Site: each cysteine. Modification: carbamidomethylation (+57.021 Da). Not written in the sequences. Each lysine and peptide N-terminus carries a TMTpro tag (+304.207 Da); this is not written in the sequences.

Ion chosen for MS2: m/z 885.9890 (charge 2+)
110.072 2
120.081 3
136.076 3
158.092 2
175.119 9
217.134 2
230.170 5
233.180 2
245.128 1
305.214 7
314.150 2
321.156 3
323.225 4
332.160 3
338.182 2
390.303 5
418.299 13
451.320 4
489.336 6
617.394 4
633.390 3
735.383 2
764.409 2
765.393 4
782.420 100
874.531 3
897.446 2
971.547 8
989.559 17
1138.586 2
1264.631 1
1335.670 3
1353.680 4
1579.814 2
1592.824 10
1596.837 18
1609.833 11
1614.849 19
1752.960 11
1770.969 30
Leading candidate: no peptide assigned

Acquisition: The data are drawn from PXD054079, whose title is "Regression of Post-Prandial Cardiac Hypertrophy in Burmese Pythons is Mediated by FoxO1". Sampled organism(s): Python bivittatus. The sample: material: heart ventricle tissue; mixed: pooled feeding timepoints (TMT multiplex). For digestion, trypsin was used. The mass spectrometer was Q Exactive HF-X. These are deconvoluted peaks, so an ion of higher charge, the precursor included, can appear at its 1+ m/z.